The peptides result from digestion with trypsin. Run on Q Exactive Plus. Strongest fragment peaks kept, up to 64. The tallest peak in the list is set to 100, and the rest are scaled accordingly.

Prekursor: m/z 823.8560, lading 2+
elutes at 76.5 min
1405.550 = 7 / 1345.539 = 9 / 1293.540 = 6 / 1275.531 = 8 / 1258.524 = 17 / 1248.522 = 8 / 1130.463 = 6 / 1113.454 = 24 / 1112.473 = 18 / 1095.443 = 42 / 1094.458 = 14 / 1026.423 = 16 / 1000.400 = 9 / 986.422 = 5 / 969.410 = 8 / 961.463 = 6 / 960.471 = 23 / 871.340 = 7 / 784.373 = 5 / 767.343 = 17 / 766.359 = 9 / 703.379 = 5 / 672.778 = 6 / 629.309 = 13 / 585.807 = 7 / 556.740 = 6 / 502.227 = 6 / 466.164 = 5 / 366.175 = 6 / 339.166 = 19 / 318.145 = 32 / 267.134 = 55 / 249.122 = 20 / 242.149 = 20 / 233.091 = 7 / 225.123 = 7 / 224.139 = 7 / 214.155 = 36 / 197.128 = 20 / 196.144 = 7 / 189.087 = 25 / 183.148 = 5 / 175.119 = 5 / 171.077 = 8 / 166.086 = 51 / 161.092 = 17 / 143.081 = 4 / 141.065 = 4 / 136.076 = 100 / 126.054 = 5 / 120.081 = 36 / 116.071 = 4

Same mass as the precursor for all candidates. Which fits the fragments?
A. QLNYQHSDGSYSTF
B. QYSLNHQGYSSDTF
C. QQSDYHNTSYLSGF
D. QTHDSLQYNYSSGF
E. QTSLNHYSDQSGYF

Best fit: A

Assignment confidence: 99%
Explained peaks: [(120.081, "imm F"), (136.076, "imm Y"), (161.092, "ST-CO internal"), (166.086, "y1"), (171.077, "ST-H2O internal"), (189.087, "ST internal"), (214.155, "a2"), (224.139, "b2-H2O"), (225.123, "b2-NH3"), (242.149, "b2"), (249.122, "y2-H2O"), (267.134, "y2"), (339.166, "b3-NH3"), (502.227, "b4-NH3"), (556.740, "b10-H2O^2"), (629.309, "b5-H2O"), (766.359, "b6-H2O"), (767.343, "b6-NH3"), (784.373, "b6"), (969.410, "b8-NH3"), (986.422, "b8"), (1000.400, "y9"), (1026.423, "b9-NH3"), (1112.473, "b10-H2O"), (1113.454, "b10-NH3"), (1275.531, "b11-H2O"), (1293.540, "b11"), (1405.550, "y12")]